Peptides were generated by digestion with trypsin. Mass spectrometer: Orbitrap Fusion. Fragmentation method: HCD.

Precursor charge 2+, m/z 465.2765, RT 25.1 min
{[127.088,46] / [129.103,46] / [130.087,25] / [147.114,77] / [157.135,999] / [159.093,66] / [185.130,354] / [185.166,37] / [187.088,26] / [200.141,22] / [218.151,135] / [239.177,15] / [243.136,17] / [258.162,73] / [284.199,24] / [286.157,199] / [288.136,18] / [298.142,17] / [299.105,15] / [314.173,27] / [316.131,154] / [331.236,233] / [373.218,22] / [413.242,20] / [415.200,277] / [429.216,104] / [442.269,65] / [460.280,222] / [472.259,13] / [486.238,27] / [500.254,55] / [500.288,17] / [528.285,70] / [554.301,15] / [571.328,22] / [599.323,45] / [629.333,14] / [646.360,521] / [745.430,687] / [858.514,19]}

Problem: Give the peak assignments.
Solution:
147.114	y1 +K
218.151	y2 +A
331.236	y3 +L
460.280	y4 +E
646.360	y5 +W
745.430	y6 +V
373.218	y6++
858.514	y7 +I
185.130	b2 +AI
284.199	b3 +V
599.323	b5 +WE
129.103	y1-H2O
130.087	y1-NH3
200.141	y2-H2O
442.269	y4-H2O
629.333	y5-NH3
157.135	a2
571.328	a5
243.136	int(EL)
258.162	int(VW-CO)
286.157	int(VW)
288.136	int(WE-CO)
314.173	int(ELA)
316.131	int(WE)
415.200	int(VWE)
429.216	int(WEL)
500.254	int(WELA)
528.285	int(IVWE)
159.093	immonium W

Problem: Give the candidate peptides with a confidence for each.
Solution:
  AIVWELAK (prob. 99%)